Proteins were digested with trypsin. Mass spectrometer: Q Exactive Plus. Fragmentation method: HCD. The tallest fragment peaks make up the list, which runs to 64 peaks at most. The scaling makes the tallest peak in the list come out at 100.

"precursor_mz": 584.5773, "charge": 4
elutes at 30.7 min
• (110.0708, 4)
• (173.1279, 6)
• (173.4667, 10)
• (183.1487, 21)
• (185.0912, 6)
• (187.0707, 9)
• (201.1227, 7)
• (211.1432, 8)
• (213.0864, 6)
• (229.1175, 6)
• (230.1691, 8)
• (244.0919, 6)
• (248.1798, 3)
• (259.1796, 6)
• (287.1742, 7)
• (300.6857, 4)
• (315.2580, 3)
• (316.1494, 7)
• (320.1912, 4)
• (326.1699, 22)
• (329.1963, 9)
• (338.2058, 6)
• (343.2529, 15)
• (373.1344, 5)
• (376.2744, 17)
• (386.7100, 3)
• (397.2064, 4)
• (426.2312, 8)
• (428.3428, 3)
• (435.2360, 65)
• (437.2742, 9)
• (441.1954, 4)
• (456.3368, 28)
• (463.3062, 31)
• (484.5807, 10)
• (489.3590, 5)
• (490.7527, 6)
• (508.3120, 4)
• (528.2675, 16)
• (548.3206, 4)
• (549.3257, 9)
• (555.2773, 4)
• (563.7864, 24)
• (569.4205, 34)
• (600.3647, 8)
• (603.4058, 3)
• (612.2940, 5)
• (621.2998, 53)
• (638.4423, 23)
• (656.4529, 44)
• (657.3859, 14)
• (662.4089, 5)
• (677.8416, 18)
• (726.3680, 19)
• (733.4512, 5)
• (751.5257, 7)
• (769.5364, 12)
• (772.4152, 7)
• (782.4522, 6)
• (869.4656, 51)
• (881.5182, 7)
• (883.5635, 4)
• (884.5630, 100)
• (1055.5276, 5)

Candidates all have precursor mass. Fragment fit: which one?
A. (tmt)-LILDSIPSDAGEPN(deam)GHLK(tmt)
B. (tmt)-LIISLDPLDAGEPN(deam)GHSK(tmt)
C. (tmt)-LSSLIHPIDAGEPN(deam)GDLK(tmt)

B
Matching the b and y ions to the spectrum gives 9 for A, 23 for B and 3 for C.

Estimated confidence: near certain, 99%
Annotation: 110.0708 imm. H, 173.1279 internal-IS-28, 183.1487 internal-PL-28, 185.0912 internal-DP-28, 187.0707 internal-DA, 201.1227 internal-IS, 211.1432 internal-PL, 213.0864 internal-DP, 229.1175 internal-LD, 230.1691 tag ion, 244.0919 internal-DAG, 300.6857 y3^2, 315.2580 a1, 316.1494 internal-SLD, 320.1912 y4-18^2, 326.1699 internal-LDP, 329.1963 y4^2, 343.2529 b1, 373.1344 internal-DAGE, 376.2744 y1, 386.7100 y5^2, 397.2064 internal-PLDA, 426.2312 y6-18^2, 428.3428 a2, 435.2360 y6^2, 441.1954 internal-DPLD, 456.3368 b2, 463.3062 y2, 484.5807 y12^3, 490.7527 y7-18^2, 528.2675 y8^2, 555.2773 y9-17^2, 563.7864 y9^2, 569.4205 b3, 600.3647 y3, 612.2940 y10-18^2, 621.2998 y10^2, 638.4423 b4-18, 656.4529 b4, 657.3859 y4, 677.8416 y11^2, 726.3680 y12^2, 751.5257 b5-18, 769.5364 b5, 772.4152 y5, 869.4656 y6, 884.5630 b6, 1055.5276 y8